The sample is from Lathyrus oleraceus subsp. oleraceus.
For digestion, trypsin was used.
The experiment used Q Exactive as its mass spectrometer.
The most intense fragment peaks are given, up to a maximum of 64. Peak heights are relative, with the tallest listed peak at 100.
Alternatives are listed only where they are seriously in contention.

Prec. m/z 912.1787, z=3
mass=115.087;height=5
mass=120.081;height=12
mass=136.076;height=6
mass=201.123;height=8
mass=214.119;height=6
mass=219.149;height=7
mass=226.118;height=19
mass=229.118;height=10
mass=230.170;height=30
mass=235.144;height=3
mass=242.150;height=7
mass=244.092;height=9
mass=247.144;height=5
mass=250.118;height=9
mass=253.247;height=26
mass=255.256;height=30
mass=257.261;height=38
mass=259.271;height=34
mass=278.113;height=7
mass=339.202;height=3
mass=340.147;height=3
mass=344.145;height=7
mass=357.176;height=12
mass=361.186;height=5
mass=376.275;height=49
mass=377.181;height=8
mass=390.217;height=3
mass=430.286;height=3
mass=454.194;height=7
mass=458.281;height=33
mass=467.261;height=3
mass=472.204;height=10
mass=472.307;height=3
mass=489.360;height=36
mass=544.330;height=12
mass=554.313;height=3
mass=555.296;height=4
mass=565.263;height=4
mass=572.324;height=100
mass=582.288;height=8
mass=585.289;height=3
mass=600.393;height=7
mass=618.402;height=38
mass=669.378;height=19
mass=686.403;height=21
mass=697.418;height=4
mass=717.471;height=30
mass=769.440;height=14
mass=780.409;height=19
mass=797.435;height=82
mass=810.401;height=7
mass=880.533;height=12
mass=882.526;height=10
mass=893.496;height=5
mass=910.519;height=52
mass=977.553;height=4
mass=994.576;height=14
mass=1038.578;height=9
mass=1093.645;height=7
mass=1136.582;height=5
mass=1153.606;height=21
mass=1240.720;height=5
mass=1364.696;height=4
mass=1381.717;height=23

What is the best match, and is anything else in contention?
[TMT6plex]-K[Succinyl]NPQLQDLDIFVNYVEIK[TMT6plex] [90%]

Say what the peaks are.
[(120.081, "imm F"), (136.076, "imm Y"), (201.123, "int. DL-28"), (214.119, "int. VN"), (219.149, "int. FV-28"), (226.118, "int. PQ"), (229.118, "int. DL"), (230.170, "cleaved tag"), (242.150, "int. QL"), (244.092, "int. QD"), (247.144, "int. FV"), (250.118, "int. NY-28"), (278.113, "int. NY"), (339.202, "int. PQL"), (344.145, "int. DLD"), (357.176, "int. LQD"), (361.186, "int. FVN"), (376.275, "y1"), (377.181, "int. VNY"), (390.217, "b4-18^2"), (430.286, "a1"), (458.281, "b1"), (467.261, "int. PQLQ"), (472.204, "int. QDLD"), (489.360, "y2"), (544.330, "a2"), (554.313, "b2-18"), (555.296, "b2-17"), (572.324, "b2"), (582.288, "int. PQLQD"), (600.393, "y3-18"), (618.402, "y3"), (669.378, "b3"), (717.471, "y4"), (769.440, "a4"), (780.409, "b4-17"), (797.435, "b4"), (880.533, "y5"), (882.526, "a5"), (893.496, "b5-17"), (910.519, "b5"), (977.553, "y6-17"), (994.576, "y6"), (1038.578, "b6"), (1093.645, "y7"), (1136.582, "b7-17"), (1153.606, "b7"), (1240.720, "y8"), (1364.696, "b9-17"), (1381.717, "b9")]

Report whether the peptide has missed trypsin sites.
It has none.

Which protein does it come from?
Provicilin (P02855, Pisum sativum), residues 89 to 106; it is shared, with other genes numbering 4.

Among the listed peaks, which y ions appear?
y1, y2, y3, y4, y5, y6, y7 and y8.